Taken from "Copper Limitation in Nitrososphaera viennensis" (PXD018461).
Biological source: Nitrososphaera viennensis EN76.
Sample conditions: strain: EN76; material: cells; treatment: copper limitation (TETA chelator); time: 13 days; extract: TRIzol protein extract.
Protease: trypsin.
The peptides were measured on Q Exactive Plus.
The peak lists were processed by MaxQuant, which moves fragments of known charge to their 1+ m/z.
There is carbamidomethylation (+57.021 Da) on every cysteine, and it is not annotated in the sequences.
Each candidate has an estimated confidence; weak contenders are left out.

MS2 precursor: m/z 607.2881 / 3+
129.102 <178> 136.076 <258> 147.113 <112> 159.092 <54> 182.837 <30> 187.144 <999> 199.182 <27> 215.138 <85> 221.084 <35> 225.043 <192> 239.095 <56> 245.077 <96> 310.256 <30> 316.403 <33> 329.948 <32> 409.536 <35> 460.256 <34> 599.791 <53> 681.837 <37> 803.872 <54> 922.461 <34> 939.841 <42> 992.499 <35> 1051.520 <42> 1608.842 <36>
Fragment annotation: 147.113 is y1 +K; 922.461 is y8; 1051.520 is y9 +E; 599.791 is y10²⁺ +F; 215.138 is b2 +TI; 129.102 is y1-H2O; 187.144 is a2; 245.077 is int. ED; 136.076 is imm. Y
Suggested sequence: TIEDYFEDGSRFNVK [probable, 90%]
Explained intensity: 71% | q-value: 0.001 | Source protein: Nucleotidyl-transferase (NVIE_006800, A0A060HHV8) | Species: Nitrososphaera viennensis | Observed mass: 1818.842 Da